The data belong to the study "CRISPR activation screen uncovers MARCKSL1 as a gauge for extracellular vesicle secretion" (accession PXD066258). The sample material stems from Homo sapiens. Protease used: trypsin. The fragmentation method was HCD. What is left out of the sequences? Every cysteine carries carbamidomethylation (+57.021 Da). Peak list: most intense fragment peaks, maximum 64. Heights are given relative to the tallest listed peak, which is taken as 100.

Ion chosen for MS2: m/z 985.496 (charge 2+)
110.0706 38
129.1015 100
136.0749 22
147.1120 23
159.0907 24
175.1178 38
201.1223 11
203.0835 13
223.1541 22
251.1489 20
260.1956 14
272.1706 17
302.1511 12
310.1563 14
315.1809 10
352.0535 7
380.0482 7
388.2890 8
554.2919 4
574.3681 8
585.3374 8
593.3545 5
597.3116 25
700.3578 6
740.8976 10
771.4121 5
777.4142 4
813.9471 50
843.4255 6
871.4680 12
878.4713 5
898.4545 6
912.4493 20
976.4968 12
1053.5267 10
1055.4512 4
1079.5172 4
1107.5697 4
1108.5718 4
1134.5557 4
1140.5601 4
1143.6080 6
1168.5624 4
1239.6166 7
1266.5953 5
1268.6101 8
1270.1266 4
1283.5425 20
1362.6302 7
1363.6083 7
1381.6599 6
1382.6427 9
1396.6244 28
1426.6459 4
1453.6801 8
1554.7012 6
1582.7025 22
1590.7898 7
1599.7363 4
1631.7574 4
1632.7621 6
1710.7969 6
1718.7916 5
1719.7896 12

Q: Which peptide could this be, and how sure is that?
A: [+42.0106]-ADDPSAADRNVEIWKIK
Confidence: very high, 99%

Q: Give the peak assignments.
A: [(129.1015, "y1-H2O"), (147.1120, "y1"), (159.0907, "immonium W"), (260.1956, "y2"), (388.2890, "y3"), (574.3681, "y4"), (593.3545, "y9++"), (813.9471, "y14++"), (871.4680, "y15++"), (912.4493, "b16++"), (976.4968, "precursor-H2O++"), (1283.5425, "b12"), (1396.6244, "b13"), (1554.7012, "a14"), (1582.7025, "b14"), (1710.7969, "b15")]

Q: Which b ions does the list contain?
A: b12, b13, b14, b15 and b16.

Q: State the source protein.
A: Eukaryotic peptide chain release factor subunit 1 (ETF1, P62495), residues 2 to 18.

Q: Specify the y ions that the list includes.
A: y1, y2, y3, y4, y9, y14 and y15.

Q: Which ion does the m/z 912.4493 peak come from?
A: That's b16++ at m/z 912.4493, in other words the first 16 residues (ADDPSAADRNVEIWKI), charge 2+.